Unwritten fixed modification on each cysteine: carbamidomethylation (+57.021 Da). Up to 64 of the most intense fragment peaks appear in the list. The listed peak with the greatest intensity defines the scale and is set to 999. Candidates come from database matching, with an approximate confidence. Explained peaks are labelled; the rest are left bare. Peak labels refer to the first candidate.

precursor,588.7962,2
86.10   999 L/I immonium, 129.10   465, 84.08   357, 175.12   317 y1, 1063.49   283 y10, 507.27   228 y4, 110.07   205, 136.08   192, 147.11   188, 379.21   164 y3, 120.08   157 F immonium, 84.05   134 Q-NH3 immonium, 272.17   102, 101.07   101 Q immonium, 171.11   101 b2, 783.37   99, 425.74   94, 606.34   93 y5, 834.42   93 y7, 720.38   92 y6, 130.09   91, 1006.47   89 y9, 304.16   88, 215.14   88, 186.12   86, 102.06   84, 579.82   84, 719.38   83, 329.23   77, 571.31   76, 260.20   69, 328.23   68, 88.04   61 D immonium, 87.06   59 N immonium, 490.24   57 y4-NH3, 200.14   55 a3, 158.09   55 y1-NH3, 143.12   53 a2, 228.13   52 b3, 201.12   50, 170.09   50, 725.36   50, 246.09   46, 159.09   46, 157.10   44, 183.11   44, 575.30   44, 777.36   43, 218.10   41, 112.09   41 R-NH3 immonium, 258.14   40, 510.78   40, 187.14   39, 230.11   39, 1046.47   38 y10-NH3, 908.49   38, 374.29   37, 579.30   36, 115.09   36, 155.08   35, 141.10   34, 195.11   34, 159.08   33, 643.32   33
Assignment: IGGDNNVQGFR
Probability correct: 0.99
Chemical formula: C49H77N17O17
Theoretical neutral mass: 1175.5683 Da
Matched intensity: 49%
Protein: Kelch-like protein 22 (KLHL22, Q53GT1)
Protein positions: 354-364

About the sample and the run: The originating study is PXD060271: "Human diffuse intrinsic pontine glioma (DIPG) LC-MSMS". The sample is from Homo sapiens. Sample details: material: cells; extract: anti-Flag immunoprecipitation. Proteolysis: trypsin. Spectra were acquired by HCD fragmentation; the instrument was Q Exactive HF.